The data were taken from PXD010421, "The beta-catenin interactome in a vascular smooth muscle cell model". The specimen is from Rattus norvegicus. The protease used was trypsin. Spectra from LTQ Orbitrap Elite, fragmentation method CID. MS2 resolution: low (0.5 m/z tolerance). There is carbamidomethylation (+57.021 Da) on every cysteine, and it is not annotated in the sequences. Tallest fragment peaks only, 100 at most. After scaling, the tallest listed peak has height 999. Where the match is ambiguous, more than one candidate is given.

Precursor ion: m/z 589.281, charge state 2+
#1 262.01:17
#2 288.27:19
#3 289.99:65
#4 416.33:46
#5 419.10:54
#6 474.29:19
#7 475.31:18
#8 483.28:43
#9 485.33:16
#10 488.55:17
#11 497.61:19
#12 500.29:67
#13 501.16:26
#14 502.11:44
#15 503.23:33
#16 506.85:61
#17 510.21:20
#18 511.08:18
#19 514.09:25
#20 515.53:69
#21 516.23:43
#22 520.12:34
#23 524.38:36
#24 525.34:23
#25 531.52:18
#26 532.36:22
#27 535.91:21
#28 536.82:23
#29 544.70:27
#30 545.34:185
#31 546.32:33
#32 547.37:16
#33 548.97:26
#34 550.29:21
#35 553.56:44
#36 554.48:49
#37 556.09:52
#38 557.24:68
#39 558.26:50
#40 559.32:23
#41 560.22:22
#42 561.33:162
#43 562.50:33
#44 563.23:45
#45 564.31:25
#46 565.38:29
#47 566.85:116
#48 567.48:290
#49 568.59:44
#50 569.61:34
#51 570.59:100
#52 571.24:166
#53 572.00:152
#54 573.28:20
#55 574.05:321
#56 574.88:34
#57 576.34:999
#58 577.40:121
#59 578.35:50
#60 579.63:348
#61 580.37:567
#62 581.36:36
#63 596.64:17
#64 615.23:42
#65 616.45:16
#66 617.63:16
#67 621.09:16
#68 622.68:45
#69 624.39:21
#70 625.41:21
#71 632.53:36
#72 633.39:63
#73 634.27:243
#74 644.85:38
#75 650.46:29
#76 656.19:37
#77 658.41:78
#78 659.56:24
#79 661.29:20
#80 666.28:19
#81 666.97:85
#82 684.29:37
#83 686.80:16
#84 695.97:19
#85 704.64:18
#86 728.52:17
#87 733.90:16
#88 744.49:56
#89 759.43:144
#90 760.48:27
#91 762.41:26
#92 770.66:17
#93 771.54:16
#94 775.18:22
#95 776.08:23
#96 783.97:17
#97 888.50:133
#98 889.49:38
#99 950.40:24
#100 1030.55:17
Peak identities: 416.33 y3 +QLR | 545.34 y4 +E | 658.41 y5 +I | 759.43 y6 +T | 888.50 y7 +E | 419.10 b3 +CEE | 520.12 b4 +T | 633.39 b5 +I | 762.41 b6 +E | 502.11 b4-H2O | 615.23 b5-H2O | 580.37 precursor-H2O²⁺ | 546.32 y4 iso1 | 659.56 y5 iso1 | 760.48 y6 iso1 | 889.49 y7 iso1
Plausible peptides:
1) CEETIEQLR (99%)
PTMs: only the fixed ones
Formula: C47H80N14O19S
Theoretical neutral mass: 1176.5445 Da
Explained intensity: 23%
Bond coverage: 5 of 8
Order taken from the database: C1-E2, Q7-R9